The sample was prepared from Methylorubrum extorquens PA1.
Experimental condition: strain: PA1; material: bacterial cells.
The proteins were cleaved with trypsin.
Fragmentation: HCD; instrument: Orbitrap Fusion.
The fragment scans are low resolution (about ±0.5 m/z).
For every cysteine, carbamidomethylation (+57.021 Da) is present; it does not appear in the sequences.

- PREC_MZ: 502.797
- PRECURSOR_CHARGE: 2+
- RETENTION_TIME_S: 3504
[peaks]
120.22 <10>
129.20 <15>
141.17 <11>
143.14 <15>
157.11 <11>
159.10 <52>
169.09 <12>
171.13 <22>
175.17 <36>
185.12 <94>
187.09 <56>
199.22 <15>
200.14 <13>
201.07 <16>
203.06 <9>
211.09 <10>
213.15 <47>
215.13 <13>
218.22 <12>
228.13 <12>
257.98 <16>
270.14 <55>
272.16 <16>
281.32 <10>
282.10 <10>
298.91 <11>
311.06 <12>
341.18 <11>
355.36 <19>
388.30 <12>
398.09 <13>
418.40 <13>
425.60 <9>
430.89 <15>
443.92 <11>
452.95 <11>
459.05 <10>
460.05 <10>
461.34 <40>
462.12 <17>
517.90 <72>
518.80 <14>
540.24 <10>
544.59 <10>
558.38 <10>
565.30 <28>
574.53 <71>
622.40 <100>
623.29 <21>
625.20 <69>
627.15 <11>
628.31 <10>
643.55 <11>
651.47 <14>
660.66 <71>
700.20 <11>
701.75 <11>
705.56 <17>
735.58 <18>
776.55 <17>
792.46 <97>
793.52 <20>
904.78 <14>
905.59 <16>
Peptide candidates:
1. VLGIGFAATR: secure, 99%
Mods: none
Bond coverage: 7 of 9
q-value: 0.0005
Order not fixed by the main ion series: A7-T9
Assignments: 120.22 -> immonium F | 157.11 -> y1-H2O | 175.17 -> y1 | 185.12 -> a2 | 213.15 -> b2 | 270.14 -> b3 | 355.36 -> a4 | 418.40 -> y4 | 565.30 -> y5 | 622.40 -> y6 | 623.29 -> y6 isotope | 735.58 -> y7 | 792.46 -> y8 | 793.52 -> y8 isotope | 905.59 -> y9